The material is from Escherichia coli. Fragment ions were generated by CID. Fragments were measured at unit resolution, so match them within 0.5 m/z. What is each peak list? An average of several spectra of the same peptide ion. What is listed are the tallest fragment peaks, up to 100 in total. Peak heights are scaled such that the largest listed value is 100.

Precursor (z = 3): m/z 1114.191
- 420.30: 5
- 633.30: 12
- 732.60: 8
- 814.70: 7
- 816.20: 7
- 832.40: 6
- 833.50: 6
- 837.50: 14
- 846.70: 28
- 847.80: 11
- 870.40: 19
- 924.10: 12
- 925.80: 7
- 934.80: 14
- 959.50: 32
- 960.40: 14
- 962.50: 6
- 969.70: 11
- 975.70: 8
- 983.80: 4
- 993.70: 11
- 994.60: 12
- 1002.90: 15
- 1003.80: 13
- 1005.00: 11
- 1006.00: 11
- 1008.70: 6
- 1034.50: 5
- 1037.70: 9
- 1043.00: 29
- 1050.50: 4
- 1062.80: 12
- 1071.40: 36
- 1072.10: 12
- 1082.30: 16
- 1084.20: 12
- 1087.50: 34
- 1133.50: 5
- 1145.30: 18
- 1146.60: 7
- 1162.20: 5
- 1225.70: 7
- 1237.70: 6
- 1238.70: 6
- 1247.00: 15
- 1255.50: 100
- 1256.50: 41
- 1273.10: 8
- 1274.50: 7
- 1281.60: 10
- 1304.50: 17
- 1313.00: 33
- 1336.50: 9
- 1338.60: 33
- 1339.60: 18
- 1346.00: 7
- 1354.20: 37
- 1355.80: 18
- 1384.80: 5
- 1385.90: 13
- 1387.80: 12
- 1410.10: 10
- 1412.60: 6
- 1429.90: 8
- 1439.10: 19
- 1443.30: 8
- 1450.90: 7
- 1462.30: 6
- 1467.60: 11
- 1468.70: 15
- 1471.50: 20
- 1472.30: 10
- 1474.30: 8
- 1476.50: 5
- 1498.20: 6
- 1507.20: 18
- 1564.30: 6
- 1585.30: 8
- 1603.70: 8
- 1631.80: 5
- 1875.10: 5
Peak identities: {"y3": 420.30, "y5": 633.30, "y6": 732.60, "y8": 959.50, "y11": 1281.60, "y12": 1338.60, "y13": 1467.60, "y17(2+)": 934.80, "y18(2+)": 1002.90, "y19(2+)": 1071.40, "y20(2+)": 1145.30, "y22(2+)": 1255.50, "y23(2+)": 1313.00, "y26(2+)": 1471.50, "b8": 832.40, "b12": 1336.50, "b15(2+)": 837.50, "b25(2+)": 1354.20, "y26-18(2+)": 1462.30, "b10-18": 1034.50, "y16(2+) or b24(3+)": 870.40, "y8 M+1": 960.40, "y12 M+1": 1339.60}
Candidate peptides:
- TNLAGLM[Oxidation]DGYFHHEASIEGGQHLNVNVMNR | confident
Modified residues: oxidation on M7
Elemental formula: C142H218N44O46S2
Backbone bonds with an ion: 15 of 29
Protein: Formate acetyltransferase 1 (pflB, P09373)
Location: 684-713
Order not shown by the fragments: T1-A4, G5-M7, G9-Y10, E14-A15, S16-I17, G20-H22, L23-N24, N26-V27, M28-R30